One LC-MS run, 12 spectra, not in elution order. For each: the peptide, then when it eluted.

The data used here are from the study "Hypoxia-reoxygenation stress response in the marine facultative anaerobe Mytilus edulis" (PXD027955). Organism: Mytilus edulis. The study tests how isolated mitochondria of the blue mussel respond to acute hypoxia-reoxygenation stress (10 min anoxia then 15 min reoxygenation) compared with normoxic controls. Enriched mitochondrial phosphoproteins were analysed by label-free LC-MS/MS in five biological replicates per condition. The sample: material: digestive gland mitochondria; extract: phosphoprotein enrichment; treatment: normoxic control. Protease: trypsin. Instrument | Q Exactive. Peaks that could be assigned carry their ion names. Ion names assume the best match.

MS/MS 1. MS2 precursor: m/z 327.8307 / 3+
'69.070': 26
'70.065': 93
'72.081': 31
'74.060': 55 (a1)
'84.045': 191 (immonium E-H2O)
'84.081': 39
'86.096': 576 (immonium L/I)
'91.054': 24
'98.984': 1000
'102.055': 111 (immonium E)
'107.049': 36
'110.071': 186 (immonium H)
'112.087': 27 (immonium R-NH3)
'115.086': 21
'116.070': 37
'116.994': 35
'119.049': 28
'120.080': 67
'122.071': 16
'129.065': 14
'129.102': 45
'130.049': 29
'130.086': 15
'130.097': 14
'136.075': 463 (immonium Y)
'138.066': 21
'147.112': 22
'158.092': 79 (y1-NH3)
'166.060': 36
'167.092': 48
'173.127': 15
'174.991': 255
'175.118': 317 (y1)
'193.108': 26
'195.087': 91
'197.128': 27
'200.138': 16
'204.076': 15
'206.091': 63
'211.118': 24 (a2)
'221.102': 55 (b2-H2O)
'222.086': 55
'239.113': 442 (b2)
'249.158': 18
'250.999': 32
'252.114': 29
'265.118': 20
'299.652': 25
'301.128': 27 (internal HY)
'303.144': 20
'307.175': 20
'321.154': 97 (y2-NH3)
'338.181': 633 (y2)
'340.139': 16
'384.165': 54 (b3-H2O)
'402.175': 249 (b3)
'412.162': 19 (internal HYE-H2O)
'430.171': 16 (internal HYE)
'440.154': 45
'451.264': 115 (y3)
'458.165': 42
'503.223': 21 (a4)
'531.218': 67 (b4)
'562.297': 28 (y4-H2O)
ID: THYELYR, 99%
Recorded at 33.1 min

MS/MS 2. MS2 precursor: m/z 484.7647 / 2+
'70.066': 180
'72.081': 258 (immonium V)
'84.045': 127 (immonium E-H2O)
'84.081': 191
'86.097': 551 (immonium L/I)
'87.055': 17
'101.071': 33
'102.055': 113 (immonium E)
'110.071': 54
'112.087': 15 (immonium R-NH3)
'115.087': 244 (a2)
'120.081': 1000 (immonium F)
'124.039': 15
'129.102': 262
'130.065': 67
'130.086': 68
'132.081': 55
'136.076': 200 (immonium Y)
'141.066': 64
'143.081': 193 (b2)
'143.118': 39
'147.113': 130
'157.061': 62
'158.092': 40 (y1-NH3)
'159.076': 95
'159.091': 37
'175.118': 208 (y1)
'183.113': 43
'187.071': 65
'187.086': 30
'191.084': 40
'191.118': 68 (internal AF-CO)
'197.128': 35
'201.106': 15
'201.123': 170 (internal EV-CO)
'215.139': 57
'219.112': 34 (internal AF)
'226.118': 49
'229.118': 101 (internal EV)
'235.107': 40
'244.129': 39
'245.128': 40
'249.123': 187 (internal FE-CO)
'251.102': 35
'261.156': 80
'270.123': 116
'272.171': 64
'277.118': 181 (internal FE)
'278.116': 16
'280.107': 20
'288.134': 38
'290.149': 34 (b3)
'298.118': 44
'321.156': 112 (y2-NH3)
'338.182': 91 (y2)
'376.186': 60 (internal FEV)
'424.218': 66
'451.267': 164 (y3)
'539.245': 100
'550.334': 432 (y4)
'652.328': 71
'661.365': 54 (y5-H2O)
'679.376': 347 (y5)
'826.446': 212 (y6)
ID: AAFEVIYR, 99%
Recorded at 74.0 min

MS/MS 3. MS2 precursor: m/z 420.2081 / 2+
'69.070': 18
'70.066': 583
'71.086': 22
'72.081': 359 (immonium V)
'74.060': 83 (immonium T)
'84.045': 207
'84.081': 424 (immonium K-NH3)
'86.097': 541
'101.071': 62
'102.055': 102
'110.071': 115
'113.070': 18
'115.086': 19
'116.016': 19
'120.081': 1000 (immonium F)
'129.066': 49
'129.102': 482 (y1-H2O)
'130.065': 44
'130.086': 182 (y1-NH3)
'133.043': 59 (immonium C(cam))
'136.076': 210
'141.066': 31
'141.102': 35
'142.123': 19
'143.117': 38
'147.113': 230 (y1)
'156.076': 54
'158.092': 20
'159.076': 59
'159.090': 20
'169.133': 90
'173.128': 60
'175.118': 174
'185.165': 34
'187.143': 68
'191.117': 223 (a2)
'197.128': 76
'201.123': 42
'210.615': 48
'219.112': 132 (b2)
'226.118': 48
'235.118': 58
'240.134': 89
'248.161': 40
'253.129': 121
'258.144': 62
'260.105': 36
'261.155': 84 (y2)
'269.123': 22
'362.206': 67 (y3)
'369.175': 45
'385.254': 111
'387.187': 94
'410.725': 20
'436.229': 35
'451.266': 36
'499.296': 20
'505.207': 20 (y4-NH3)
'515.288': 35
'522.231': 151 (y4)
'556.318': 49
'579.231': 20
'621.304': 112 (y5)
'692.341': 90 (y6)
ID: FAVC[Carbamidomethyl]TNK, 99%
Recorded at 27.1 min

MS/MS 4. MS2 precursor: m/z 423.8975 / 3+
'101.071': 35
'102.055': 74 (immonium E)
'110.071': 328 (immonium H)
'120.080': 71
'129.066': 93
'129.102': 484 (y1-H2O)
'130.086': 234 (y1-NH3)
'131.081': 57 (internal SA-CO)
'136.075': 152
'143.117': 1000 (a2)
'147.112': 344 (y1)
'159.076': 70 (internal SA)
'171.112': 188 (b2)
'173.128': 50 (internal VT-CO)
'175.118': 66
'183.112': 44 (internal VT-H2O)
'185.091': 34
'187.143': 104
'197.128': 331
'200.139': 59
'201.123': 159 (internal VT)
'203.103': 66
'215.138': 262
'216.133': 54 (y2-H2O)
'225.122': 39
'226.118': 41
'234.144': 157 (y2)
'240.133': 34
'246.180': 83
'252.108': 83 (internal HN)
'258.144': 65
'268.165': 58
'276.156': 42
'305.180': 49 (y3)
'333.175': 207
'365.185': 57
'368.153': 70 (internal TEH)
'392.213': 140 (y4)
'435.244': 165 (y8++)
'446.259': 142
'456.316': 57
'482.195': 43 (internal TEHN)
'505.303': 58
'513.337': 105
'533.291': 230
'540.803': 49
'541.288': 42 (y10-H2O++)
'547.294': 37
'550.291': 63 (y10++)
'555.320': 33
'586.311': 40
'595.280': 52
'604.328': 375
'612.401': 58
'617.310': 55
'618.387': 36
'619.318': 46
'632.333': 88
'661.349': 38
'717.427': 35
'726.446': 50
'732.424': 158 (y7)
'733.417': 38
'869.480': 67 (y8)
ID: AVTEHNLLSASK, 99%
Recorded at 38.0 min

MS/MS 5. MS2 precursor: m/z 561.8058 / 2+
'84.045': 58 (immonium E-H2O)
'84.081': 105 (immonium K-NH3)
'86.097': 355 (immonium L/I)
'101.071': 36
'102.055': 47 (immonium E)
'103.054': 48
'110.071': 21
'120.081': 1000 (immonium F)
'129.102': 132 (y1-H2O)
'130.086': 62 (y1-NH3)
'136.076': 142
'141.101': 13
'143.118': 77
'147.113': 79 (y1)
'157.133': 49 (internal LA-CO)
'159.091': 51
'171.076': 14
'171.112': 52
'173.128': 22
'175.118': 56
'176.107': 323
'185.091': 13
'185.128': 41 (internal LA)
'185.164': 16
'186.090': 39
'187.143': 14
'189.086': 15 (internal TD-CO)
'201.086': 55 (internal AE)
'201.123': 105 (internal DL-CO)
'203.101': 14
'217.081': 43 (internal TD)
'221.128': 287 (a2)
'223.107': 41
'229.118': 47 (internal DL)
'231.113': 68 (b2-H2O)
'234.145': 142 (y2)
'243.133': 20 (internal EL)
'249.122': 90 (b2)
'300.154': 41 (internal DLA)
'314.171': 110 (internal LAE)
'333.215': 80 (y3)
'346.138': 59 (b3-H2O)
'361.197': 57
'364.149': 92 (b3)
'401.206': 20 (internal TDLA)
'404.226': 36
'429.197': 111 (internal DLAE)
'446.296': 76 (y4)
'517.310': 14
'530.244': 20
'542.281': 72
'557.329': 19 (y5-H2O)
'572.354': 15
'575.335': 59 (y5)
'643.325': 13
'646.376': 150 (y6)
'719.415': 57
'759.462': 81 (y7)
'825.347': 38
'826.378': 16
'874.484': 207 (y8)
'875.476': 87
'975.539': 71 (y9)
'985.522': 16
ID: FTDLAELVSK, 99%
Recorded at 98.0 min

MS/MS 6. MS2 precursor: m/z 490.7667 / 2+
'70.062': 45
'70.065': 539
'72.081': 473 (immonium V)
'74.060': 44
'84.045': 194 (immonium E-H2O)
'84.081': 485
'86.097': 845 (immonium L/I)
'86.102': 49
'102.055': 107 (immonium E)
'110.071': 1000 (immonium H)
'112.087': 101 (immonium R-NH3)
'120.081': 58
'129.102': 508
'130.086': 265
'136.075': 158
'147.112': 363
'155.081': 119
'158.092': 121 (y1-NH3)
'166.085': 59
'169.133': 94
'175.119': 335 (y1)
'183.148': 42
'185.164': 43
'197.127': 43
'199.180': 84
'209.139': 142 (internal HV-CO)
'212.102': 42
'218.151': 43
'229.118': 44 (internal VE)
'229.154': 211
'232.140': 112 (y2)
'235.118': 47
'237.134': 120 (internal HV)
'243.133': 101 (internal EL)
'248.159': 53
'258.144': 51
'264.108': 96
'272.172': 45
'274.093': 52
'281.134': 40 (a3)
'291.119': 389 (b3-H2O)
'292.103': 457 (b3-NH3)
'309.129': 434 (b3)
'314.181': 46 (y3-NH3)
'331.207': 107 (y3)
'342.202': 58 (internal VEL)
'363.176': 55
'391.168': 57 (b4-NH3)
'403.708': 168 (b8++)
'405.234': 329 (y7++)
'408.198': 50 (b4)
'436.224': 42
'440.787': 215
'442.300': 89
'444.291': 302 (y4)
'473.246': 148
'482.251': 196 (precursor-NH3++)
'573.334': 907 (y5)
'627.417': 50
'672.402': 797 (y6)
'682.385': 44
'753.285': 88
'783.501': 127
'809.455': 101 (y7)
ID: GNHVELVGR, 99%
Recorded at 24.0 min

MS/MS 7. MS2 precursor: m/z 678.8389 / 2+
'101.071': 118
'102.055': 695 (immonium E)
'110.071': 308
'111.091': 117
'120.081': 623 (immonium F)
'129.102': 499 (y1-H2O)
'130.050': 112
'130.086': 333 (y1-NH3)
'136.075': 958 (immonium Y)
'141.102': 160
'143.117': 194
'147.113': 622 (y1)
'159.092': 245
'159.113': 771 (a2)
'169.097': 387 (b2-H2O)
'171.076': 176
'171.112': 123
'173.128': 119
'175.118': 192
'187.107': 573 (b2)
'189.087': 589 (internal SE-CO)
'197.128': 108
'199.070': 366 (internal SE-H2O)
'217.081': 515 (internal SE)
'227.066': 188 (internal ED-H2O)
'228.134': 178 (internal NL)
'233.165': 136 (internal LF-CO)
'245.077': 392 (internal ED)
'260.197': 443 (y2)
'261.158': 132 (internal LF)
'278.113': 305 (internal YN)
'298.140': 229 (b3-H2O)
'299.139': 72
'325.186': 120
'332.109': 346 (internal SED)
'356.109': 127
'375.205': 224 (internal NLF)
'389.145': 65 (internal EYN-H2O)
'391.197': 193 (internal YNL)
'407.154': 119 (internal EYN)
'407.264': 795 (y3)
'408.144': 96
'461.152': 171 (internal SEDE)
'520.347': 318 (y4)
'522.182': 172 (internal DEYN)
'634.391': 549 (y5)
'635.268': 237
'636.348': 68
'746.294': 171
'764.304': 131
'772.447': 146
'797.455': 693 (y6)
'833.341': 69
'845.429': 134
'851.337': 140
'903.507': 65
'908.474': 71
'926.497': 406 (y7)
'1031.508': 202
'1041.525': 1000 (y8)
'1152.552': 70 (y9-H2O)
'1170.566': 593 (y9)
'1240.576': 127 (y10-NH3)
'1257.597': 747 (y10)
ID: VSEDEYNLFLK, 99%
Recorded at 99.4 min

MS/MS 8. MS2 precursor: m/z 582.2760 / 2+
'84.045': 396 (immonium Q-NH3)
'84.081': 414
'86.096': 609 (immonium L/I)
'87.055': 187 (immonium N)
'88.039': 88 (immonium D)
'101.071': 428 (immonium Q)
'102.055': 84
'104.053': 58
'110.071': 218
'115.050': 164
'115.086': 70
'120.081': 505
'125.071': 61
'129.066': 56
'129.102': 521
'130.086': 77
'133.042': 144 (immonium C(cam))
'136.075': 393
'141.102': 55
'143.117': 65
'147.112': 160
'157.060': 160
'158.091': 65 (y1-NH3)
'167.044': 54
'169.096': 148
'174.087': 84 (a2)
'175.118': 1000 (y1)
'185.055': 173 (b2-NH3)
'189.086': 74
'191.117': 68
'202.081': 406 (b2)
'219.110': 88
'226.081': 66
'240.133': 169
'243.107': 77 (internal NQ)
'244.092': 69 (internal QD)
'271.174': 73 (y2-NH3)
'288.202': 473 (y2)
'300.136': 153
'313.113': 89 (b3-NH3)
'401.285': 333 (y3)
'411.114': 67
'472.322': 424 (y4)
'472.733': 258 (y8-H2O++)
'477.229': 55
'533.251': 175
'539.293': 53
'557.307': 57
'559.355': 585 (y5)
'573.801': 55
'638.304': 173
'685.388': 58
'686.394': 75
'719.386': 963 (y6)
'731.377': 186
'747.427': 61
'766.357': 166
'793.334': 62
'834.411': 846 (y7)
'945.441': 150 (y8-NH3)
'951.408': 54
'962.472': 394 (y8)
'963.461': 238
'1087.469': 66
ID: SNQDC[Carbamidomethyl]SALIR, 99%
Recorded at 40.5 min

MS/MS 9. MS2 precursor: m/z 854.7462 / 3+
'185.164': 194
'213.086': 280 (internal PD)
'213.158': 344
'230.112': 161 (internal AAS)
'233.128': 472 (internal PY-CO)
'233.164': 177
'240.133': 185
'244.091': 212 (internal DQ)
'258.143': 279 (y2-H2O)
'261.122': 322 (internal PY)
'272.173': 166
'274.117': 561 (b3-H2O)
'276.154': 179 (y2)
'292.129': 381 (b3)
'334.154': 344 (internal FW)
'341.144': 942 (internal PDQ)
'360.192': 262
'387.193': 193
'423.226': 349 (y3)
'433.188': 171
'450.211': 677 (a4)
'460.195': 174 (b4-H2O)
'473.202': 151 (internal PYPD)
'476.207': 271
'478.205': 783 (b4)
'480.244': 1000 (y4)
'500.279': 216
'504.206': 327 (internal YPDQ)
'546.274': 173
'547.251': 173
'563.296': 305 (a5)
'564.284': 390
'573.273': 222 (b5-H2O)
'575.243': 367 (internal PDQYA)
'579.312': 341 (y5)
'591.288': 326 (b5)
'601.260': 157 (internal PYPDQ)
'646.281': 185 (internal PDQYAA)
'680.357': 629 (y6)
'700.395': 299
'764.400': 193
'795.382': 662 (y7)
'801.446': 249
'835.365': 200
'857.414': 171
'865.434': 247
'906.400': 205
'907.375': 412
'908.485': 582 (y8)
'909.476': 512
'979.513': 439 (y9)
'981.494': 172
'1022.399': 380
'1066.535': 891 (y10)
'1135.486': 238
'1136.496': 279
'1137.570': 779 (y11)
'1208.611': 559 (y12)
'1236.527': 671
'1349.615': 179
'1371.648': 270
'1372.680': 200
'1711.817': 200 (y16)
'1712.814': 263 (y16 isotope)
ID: GSFWIPYPDQYAASALDTVGFEK, 99%
Recorded at 146.2 min

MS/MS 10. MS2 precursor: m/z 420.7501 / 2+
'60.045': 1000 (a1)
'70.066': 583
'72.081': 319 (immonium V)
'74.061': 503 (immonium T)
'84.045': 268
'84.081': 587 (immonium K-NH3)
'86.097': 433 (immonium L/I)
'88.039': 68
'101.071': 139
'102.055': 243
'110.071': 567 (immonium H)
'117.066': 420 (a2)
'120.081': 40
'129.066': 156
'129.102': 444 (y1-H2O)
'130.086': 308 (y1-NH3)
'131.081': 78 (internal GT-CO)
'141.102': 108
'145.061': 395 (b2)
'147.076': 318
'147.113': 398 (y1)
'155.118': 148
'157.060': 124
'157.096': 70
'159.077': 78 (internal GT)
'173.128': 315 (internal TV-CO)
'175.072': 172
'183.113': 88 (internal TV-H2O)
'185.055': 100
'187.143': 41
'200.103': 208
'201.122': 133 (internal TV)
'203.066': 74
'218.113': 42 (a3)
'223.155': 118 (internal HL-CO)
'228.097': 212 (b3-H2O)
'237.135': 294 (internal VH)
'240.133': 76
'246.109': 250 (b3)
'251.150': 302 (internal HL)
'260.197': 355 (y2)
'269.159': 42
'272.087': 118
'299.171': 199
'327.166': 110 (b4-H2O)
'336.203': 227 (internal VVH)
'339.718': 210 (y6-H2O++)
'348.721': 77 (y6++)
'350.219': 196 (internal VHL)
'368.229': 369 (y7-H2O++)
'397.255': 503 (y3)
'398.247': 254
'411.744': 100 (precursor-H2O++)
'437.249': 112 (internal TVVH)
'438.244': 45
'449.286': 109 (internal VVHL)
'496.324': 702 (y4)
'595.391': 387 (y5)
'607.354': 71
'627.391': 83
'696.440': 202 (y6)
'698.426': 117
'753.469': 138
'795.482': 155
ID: SGTVVHLK, 99%
Recorded at 15.7 min

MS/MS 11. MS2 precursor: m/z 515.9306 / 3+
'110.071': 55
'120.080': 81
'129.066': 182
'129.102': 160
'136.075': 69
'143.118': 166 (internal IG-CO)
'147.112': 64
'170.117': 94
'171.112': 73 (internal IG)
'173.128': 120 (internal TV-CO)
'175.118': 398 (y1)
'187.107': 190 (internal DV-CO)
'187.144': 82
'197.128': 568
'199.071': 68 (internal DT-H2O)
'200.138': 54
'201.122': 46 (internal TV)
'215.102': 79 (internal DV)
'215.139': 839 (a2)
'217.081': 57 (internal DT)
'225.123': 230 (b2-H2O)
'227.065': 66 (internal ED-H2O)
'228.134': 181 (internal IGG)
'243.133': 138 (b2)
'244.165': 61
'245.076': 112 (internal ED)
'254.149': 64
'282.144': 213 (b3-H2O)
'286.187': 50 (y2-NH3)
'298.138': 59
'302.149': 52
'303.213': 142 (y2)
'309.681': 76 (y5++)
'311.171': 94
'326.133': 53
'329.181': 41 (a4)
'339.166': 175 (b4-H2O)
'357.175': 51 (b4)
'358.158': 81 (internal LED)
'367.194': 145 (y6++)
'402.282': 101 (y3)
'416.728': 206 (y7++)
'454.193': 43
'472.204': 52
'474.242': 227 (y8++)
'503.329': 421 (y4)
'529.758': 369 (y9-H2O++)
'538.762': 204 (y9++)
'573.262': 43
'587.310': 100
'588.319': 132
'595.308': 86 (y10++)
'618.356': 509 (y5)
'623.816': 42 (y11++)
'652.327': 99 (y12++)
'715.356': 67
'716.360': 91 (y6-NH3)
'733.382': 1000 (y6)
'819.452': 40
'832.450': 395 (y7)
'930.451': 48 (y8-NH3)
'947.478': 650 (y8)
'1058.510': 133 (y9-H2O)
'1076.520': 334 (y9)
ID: EIGGLEDVDDTVKR, 99%
Recorded at 71.6 min

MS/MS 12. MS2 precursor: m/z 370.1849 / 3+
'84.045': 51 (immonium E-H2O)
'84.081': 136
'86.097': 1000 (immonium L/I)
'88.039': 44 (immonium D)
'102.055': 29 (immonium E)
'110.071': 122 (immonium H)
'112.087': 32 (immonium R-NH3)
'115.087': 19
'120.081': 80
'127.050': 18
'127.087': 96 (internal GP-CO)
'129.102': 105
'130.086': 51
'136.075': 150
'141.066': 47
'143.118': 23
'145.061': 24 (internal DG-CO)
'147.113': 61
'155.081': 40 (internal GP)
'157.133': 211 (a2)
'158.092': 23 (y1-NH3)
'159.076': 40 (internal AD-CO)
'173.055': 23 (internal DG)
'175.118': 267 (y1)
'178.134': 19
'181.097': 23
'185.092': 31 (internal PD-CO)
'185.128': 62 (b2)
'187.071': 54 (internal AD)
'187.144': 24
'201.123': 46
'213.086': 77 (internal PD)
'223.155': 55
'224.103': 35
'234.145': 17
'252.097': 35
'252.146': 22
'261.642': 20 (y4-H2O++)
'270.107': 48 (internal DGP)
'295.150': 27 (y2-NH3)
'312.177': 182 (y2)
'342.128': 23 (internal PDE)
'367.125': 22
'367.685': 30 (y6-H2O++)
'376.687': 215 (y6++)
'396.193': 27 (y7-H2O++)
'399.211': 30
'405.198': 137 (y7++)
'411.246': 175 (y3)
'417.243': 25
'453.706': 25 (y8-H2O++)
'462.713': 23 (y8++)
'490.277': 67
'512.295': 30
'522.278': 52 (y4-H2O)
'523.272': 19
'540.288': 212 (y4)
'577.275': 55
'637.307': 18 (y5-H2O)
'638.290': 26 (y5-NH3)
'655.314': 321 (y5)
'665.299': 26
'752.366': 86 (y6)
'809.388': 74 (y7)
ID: IADGPDEVHR, 99%
Recorded at 26.8 min